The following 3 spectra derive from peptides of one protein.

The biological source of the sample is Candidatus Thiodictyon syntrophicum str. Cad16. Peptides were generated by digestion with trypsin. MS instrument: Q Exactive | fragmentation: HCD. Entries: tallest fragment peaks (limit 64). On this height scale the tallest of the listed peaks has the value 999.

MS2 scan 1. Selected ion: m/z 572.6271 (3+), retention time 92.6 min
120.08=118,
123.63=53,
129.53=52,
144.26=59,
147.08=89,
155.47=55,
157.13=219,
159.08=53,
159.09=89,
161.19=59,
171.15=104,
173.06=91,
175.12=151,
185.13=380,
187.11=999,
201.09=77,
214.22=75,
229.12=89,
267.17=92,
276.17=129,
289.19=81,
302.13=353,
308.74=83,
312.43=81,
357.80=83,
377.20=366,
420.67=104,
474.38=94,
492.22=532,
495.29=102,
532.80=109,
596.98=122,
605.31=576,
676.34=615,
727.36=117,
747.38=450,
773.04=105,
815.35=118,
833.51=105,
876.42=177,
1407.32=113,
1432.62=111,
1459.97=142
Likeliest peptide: ALVEAAGDIEAAIDAMR (99%)
Marked peaks: a2 at 157.13, int. GD at 173.06, y1 at 175.12, b2 at 185.13, int. EA at 201.09, int. VE at 229.12, y3 at 377.20, y4 at 492.22, y5 at 605.31, y6 at 676.34, b8 at 727.36, y7 at 747.38, y8 at 876.42

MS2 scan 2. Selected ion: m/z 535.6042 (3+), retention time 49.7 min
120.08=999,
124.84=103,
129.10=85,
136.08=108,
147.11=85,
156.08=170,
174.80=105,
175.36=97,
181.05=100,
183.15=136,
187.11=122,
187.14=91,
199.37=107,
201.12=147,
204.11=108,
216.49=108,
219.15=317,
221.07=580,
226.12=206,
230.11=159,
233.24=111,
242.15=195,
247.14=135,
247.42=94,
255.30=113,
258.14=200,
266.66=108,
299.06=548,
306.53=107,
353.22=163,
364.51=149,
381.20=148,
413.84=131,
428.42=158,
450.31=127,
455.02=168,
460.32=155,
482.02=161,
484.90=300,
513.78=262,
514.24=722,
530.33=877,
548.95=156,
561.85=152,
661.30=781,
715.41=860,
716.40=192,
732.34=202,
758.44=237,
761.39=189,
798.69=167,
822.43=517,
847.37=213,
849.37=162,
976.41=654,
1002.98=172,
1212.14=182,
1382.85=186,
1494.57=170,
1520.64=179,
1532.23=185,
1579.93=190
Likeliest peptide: RNENFADEVAALQK (99%)
Marked peaks: imm(F) at 120.08, y1-H2O at 129.10, y1 at 147.11, int. VAA at 242.15, y2-NH3 at 258.14, b4 at 514.24, y5 at 530.33, b5 at 661.30, b6 at 732.34, y7 at 758.44, b7 at 847.37, b8 at 976.41

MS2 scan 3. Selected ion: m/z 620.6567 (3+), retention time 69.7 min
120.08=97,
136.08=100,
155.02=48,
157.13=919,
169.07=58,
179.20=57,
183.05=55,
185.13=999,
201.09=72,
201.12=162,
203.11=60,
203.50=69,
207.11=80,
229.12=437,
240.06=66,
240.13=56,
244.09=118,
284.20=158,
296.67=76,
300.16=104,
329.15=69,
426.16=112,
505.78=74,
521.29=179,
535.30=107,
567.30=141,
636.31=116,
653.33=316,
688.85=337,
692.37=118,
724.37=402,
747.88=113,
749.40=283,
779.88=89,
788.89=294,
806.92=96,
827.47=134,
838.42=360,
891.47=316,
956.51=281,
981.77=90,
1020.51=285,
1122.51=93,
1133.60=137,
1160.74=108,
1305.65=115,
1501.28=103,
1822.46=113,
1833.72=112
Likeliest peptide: ALVEAAGDIEAAIDAM[+15.9949]RK (99%)
Marked peaks: a2 at 157.13, b2 at 185.13, int. EA at 201.09, int. VE-CO at 201.12, int. VE at 229.12, int. AGD at 244.09, b3 at 284.20, int. VEA at 300.16, int. EAAG at 329.15, y4 at 521.29, y10-CH4SO 2+ at 535.30, y10 2+ at 567.30, y5 at 636.31, y12 2+ at 653.33, y13 2+ at 688.85, y14-CH4SO 2+ at 692.37, y14 2+ at 724.37, y6 at 749.40, y15-H2O 2+ at 779.88, y15 2+ at 788.89, y8-CH4SO at 827.47, y16 2+ at 838.42, y8 at 891.47, y9-CH4SO at 956.51, y9 at 1020.51, y10 at 1133.60, y12 at 1305.65

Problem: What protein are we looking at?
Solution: Elongation factor Ts (tsf, A0A2K8UCL3).

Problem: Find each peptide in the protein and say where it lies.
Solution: ALVEAAGDIEAAIDAMR (25-41), ALVEAAGDIEAAIDAMRK (25-42), RNENFADEVAALQK (280-293).

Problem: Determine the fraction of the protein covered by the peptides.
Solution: Of the 294 residues in the protein, the peptides cover 32, or 11%.